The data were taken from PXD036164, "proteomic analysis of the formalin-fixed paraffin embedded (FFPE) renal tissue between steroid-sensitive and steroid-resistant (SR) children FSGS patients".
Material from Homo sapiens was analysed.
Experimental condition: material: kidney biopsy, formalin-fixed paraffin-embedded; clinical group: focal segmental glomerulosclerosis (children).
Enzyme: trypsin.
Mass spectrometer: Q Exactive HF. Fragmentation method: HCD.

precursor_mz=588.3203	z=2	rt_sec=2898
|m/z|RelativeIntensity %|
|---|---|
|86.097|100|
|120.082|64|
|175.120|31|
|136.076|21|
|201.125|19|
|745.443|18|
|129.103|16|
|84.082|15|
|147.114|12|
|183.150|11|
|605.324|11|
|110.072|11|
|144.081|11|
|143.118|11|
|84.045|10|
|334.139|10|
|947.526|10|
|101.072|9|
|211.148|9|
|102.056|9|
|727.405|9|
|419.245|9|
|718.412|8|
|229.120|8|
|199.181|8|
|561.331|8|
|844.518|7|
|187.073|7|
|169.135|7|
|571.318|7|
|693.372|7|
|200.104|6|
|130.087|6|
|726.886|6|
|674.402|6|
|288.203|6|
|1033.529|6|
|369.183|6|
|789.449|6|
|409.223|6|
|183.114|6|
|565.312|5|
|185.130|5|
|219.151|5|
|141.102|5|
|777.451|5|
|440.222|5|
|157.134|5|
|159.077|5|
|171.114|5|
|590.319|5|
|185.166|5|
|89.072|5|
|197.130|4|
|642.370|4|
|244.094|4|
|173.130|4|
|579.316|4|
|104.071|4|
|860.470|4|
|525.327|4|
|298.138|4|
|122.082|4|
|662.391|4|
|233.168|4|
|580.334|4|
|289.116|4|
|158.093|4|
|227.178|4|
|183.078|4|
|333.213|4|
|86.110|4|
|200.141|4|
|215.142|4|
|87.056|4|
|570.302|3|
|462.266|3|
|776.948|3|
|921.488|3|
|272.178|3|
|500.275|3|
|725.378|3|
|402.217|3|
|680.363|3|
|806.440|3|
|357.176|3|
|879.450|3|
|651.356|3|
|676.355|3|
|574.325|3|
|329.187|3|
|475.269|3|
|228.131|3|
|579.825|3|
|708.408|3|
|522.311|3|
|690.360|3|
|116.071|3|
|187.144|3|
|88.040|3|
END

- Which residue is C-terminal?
  Arginine [R].

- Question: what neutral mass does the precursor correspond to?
  Subtract 1.00728 from the m/z and multiply the result by 2: 1174.626 Da.

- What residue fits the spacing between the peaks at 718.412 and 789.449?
  Observed 71.037, residue mass 71.037, matched to alanine (A).

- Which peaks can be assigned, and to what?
  y1 +R (175.120) | y3 +PF (419.245) | y4 +W (605.324) | y5 +I (718.412) | y6 +A (789.449) | y7 +A (860.470) | y8 +S (947.526) | b2 +EV (229.120) | b6 (571.318) | y1-NH3 (158.093) | y3-NH3 (402.217) | b3-H2O (298.138) | b4-H2O (369.183) | b5-H2O (440.222) | a1 (102.056) | a2 (201.125) | precursor-H2O++ (579.316) | VSAA internal (329.187) | imm E-H2O (84.045) | imm L/I (86.097) | imm F (120.082)

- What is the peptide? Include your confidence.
  1. EVSAAIWPFR (near certain)

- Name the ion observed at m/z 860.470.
  Identity of m/z 860.470: y7 - the last 7 residues (AAIWPFR), charge 1+.

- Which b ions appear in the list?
  b2 and b6.

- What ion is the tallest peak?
  The peak at m/z 86.097 is the ion imm L/I, which here means the immonium ion of leucine or isoleucine.